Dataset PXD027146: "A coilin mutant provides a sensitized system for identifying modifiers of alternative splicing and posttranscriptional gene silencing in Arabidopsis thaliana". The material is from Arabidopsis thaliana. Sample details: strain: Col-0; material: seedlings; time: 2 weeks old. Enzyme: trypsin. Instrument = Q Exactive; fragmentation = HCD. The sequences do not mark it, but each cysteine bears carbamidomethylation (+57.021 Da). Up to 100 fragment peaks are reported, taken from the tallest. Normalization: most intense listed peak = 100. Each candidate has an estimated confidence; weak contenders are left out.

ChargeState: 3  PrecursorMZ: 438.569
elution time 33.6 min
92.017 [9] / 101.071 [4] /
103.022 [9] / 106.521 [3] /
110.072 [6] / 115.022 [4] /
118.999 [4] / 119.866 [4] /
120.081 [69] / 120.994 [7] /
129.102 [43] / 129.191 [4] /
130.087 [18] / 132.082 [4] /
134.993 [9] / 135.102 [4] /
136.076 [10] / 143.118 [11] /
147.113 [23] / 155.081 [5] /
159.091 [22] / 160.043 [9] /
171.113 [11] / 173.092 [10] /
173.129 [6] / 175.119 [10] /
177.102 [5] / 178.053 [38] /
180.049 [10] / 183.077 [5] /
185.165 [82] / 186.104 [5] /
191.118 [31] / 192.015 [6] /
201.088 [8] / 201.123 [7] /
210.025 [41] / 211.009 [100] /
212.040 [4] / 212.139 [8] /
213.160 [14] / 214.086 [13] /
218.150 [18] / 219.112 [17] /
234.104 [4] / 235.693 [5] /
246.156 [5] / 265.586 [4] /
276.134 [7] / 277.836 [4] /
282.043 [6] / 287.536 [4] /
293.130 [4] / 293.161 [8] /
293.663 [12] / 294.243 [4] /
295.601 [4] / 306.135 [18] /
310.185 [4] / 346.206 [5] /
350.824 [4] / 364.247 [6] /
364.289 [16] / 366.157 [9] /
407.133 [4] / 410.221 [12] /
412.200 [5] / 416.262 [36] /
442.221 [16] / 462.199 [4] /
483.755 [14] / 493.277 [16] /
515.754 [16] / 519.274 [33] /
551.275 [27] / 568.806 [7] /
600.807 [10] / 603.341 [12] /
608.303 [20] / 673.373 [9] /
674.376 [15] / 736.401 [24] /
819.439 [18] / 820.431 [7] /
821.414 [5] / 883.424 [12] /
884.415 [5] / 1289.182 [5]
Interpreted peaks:
* 147.113 = y1
* 218.150 = y2
* 346.206 = y3
* 493.277 = y4
* 608.303 = y5
* 736.401 = y6
* 883.424 = y7
* 442.221 = y7++
* 515.754 = y8++
* 551.275 = y9++
* 600.807 = y10++
* 213.160 = b2
* 821.414 = b7
* 129.102 = y1-H2O
* 130.087 = y1-NH3
* 201.123 = y2-NH3
* 819.439 = y7-CH4SO
* 410.221 = y7-CH4SO++
* 483.755 = y8-CH4SO++
* 519.274 = y9-CH4SO++
* 568.806 = y10-CH4SO++
* 185.165 = a2
* 462.199 = int(DFQA)
* 101.071 = imm. Q
* 120.081 = imm. F
Putative peptide: LVAFM(ox)KDFQAK - confident
Theoretical neutral mass: 1312.6849 Da; Explained intensity: 44%; Measured neutral mass: 1312.685 Da; Residues whose order the peaks leave open: none